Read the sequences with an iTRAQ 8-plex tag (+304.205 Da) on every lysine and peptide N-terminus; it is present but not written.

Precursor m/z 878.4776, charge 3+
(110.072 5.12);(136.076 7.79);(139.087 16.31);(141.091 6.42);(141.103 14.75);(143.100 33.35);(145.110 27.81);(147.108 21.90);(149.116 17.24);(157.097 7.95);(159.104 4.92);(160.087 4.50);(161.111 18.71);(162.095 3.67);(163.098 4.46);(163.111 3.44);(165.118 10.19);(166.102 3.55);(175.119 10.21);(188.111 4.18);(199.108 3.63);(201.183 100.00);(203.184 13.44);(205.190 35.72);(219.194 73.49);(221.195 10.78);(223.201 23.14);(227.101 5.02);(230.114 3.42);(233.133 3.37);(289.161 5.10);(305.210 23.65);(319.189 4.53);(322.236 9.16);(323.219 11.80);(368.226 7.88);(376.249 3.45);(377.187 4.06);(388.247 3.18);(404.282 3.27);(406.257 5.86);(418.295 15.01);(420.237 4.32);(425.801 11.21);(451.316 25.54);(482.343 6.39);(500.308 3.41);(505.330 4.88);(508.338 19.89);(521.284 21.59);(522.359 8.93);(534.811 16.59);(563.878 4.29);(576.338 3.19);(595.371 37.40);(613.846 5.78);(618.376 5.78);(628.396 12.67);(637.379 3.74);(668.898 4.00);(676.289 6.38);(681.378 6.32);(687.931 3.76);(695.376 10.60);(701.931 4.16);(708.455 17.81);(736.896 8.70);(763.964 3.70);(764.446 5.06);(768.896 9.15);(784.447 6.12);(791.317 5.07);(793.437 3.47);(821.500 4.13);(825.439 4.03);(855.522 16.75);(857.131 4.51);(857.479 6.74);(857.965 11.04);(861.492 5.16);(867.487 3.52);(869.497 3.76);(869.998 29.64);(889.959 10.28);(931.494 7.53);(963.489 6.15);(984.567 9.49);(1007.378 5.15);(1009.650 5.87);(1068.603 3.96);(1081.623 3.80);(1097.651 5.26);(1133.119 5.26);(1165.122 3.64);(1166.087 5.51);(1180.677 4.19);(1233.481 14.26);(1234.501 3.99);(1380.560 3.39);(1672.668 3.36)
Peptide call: TDKDTGYM[Oxidation]LEFLSGK [secure]
Modifications: oxidation on M8
Chemical formula: C96[13C]21H189N26[15N]3O36S
Calculated monoisotopic mass: 2632.4186 Da
Mass error: -2.9 ppm
Matched intensity: 24%
Species: Acanthochromis polyacanthus
Order not shown by the fragments: K3-D4, T5-G6
Identified fragments:
136.076 Y immonium
305.210 tag ion
406.257 b1
451.316 y1
508.338 y2
521.284 b2
534.811 b4^2
595.371 y3
613.846 b6^2
695.376 b7^2
708.455 y4
768.896 b8^2
825.439 b9^2
855.522 y5
889.959 b10^2
963.489 b11^2
984.567 y6
1068.603 b4
1097.651 y7

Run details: Organism of origin: Acanthochromis polyacanthus. Sample details: material: whole brain; time: juvenile, 5 weeks old; extract: protein, tryptic peptides, SCX fractionated; mixed channels: control and elevated CO2 (short-term, long-term, inter-generational) for sensitive and tolerant parental phenotypes. Digestion of the proteins employed trypsin. The instrument in this experiment was Q Exactive HF.